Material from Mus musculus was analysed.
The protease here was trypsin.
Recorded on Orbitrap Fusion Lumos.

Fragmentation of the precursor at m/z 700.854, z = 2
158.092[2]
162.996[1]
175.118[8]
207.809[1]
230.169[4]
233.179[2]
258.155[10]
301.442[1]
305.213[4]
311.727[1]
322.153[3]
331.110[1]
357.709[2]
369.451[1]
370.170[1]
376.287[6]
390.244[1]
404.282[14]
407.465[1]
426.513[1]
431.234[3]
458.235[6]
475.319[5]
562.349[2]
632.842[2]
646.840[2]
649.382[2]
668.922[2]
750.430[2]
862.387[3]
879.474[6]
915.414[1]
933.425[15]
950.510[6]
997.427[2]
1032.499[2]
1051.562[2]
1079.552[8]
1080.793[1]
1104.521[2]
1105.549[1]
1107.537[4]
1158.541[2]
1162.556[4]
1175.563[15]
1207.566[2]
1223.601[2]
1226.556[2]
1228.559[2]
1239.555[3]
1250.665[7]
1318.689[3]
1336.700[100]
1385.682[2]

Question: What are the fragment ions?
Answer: y1-NH3 158.092; y1 175.118; y2-CH4SO 258.155; tag ion 305.213; y2 322.153; a1 376.287; b1 404.282; y4-CH4SO 458.235; b2 475.319; b3 562.349; b4 649.382; b5 750.430; y8-CH4SO 862.387; b6 879.474; y9-CH4SO 933.425; b7 950.510; y9 997.427; a8 1051.562; b8 1079.552

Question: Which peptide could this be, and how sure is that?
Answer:
1. [TMTpro]-VASSTEAEM[Oxidation]R [0.99]

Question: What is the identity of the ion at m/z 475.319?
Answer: The peak at m/z 475.319 is assigned to b2, which represents the first 2 residues (VA), charge 1+.